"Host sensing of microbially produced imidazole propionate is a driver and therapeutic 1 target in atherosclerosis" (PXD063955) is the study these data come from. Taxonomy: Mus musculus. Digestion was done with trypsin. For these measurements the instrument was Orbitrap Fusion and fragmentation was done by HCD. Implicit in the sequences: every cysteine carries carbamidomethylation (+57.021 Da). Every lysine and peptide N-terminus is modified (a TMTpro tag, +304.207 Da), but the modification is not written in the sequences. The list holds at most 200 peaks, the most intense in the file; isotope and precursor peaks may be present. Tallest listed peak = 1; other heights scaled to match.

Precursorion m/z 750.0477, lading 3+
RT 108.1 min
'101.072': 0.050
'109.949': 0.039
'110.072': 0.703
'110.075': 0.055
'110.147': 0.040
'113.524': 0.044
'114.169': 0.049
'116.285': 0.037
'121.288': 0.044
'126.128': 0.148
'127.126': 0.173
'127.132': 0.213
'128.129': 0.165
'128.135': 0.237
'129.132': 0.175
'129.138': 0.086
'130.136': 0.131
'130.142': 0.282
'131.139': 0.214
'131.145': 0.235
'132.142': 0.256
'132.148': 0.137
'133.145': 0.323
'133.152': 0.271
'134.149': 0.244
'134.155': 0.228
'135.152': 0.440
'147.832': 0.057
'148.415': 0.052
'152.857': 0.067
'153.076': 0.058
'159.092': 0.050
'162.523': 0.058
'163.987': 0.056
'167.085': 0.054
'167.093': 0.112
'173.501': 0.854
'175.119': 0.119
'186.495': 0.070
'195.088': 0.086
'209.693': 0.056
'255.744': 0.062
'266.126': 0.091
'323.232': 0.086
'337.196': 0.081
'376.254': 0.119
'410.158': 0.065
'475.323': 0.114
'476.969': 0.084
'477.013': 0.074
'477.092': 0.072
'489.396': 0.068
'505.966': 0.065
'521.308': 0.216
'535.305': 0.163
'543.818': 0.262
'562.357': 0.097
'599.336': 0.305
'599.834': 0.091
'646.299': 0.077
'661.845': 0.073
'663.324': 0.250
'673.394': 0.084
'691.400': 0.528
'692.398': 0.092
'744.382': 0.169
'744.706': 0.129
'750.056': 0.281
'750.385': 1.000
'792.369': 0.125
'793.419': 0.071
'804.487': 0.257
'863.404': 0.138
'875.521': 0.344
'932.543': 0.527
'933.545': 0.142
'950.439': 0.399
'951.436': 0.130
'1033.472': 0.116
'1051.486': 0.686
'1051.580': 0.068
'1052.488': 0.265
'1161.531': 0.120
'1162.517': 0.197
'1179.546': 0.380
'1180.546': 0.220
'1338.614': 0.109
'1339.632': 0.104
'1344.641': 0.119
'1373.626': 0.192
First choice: AVSELAGHQTSAESWGTGR, very strong, 99%
Modifications: only the fixed ones | Error: +0.4 ppm | Taxon: Mus musculus | Observed mass: 2247.121 Da | Termini: one end was not made by the enzyme
Peaks accounted for: [(101.072, "immonium Q"), (110.072, "immonium H"), (126.128, "reporter"), (127.126, "reporter"), (127.132, "reporter"), (128.129, "reporter"), (128.135, "reporter"), (129.132, "reporter"), (129.138, "reporter"), (130.136, "reporter"), (130.142, "reporter"), (131.139, "reporter"), (131.145, "reporter"), (132.142, "reporter"), (132.148, "reporter"), (133.145, "reporter"), (133.152, "reporter"), (134.149, "reporter"), (134.155, "reporter"), (135.152, "reporter"), (159.092, "immonium W"), (167.093, "internal-GH-CO"), (175.119, "y1"), (195.088, "internal-GH"), (266.126, "internal-HQ"), (376.254, "b1"), (475.323, "b2"), (535.305, "b8 2+"), (562.357, "b3"), (599.336, "b9 2+"), (599.834, "b9 2+ iso1"), (646.299, "y6-NH3"), (663.324, "y6"), (673.394, "b4-H2O"), (691.400, "b4"), (692.398, "b4 iso1"), (744.382, "precursor-NH3 3+"), (750.056, "precursor 3+"), (792.369, "y7"), (793.419, "b13 2+"), (804.487, "b5"), (863.404, "y8"), (875.521, "b6"), (932.543, "b7"), (933.545, "b7 iso1"), (950.439, "y9"), (951.436, "y9 iso1"), (1033.472, "y10-H2O"), (1051.486, "y10"), (1052.488, "y10 iso1"), (1161.531, "y11-H2O"), (1162.517, "y11-NH3"), (1179.546, "y11"), (1180.546, "y11 iso1"), (1373.626, "y13")]